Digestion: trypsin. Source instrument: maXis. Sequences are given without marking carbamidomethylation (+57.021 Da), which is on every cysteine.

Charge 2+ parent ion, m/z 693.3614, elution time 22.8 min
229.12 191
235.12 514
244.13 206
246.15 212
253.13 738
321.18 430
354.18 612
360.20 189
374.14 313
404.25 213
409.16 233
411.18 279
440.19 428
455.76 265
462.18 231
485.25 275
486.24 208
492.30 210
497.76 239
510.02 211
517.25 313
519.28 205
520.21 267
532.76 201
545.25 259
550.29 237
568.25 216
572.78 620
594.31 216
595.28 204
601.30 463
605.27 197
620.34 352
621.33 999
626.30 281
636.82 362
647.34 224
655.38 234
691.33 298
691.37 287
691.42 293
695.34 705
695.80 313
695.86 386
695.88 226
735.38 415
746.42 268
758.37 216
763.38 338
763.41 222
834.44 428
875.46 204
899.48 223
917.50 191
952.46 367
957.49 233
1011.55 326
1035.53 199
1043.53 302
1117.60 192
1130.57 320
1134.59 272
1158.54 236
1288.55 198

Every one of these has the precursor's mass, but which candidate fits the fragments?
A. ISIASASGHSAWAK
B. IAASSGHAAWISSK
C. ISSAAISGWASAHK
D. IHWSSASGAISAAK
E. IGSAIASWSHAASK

IAASSGHAAWISSK, choice B. Matches among the b and y ions: 1 for A, 10 for B, 1 for C, 1 for D and 1 for E.

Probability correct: 99%
What each peak is: 321.18 [y3]; 601.30 [y12^2+]; 620.34 [y5]; 636.82 [y13^2+]; 691.37 [y6]; 695.34 [b8]; 899.48 [y8]; 952.46 [b10]; 1043.53 [y10]; 1130.57 [y11]